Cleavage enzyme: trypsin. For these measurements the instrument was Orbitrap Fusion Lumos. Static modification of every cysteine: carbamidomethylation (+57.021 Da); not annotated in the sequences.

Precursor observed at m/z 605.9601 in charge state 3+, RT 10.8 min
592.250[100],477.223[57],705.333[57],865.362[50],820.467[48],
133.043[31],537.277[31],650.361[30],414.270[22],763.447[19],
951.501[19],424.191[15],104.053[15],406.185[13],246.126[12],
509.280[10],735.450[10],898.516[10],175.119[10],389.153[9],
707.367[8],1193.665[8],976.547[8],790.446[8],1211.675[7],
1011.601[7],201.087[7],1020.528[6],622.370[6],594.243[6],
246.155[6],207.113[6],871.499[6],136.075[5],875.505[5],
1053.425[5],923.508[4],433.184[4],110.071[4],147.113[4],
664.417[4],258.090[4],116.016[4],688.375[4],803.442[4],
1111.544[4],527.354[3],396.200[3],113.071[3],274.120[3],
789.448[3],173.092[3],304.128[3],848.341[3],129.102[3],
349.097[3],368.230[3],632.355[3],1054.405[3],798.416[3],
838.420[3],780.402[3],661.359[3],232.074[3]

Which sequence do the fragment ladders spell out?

The precursor ion (m/z 605.9601, charge 3+) has a neutral mass of 1814.858 Da.

Reading the y ions from the C-terminus, with water plus a proton (19.018) as the start:
y1 175.119: +156.101 = R
y2 246.155: +71.036 = A
y3 406.185: +160.030 = C(+57.02)
y4 477.223: +71.038 = A
y5 592.250: +115.027 = D
y6 705.333: +113.083 = L/I
y7 865.362: +160.029 = C(+57.02)
y9 1053.425: +188.063 = possibly G + M, or S + T
End of the y ladder to MH+: 762.44 = an unread stretch

b series, read from the N-terminus, beginning at a proton (1.007):
b? 424.191: +423.184 = an unread stretch
b? 537.277: +113.086 = L/I
b? 650.361: +113.084 = L/I
b? 763.447: +113.086 = L/I
b? 820.467: +57.020 = G
b? 951.501: +131.034 = M
b? 1111.544: +160.043 = C(+57.02)

Reading, N- to C-terminus: <423.184>LLLGMCLDACAR (unresolved stretches are given as masses). Each L may be isoleucine.

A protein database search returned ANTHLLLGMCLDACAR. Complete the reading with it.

ANTH weighs 423.187, for the gap of 423.184.
Peptide mass: 1814.859 Da (calculated).

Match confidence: 99%
Peak labels:
m/z 592.250: y5
m/z 477.223: y4
m/z 705.333: y6
m/z 865.362: y7
m/z 820.467: b8
m/z 133.043: immonium C(cam)
m/z 537.277: b5
m/z 650.361: b6
m/z 763.447: b7
m/z 951.501: b9
m/z 424.191: b4
m/z 104.053: immonium M
m/z 406.185: y3
m/z 246.126: CL-CO internal
m/z 509.280: a5
m/z 735.450: a7
m/z 175.119: y1
m/z 622.370: a6
m/z 246.155: y2
m/z 1053.425: y9
m/z 923.508: a9
m/z 433.184: y7++
m/z 110.071: immonium H
m/z 803.442: b8-NH3
m/z 1111.544: b10
m/z 396.200: a4
m/z 274.120: CL internal
m/z 848.341: y7-NH3
m/z 349.097: GMC internal
m/z 632.355: b6-H2O
m/z 232.074: AC internal